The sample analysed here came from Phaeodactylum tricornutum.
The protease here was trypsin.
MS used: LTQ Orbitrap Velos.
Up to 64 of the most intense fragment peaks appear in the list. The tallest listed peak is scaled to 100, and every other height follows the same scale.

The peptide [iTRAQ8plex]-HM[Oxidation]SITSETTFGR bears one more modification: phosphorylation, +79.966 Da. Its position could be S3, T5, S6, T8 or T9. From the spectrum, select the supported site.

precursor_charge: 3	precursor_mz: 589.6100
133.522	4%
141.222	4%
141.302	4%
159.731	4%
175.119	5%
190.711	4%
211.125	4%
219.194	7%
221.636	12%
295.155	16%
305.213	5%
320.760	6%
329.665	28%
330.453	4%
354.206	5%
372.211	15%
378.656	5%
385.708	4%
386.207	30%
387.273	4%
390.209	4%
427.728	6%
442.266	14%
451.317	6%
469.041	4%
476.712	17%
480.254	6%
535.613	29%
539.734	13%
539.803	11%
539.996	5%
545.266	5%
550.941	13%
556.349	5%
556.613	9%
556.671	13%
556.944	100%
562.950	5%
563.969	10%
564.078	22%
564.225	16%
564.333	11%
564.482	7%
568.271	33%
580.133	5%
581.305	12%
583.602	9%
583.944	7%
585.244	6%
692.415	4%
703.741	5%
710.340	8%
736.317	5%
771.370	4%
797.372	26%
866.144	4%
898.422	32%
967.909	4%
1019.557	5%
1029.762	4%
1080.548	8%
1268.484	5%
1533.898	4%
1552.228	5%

With the modification at S3, the peptide reads [iTRAQ8plex]-HM[Oxidation]S[Phospho]ITSETTFGR. Judged by b3++ at 378.656 and y8+ at 898.422, the fit is to S3 and not to T5. Supporting ion data: b3++ at 378.656, y7+ at 797.372 and y8+ at 898.422. Fit: S3, not S6. What is seen for y5+ at 581.305, y7+ at 797.372 and y8+ at 898.422 fits S3 and does not fit T8.

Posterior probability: 0.99
Marked peaks:
y1+	175.119
b1++	221.636
b2++	295.155
cleaved tag	305.213
b3-H3PO4++	329.665
b3++	378.656
b4-H3PO4++	386.207
b1+	442.266
b5-H2O++	476.712
y4+	480.254
parent-H3PO4+++	556.944
parent-CH4SO+++	568.271
y5+	581.305
parent-H2O+++	583.602
y6+	710.340
y7+	797.372
y8+	898.422
y10-H3PO4+	1080.548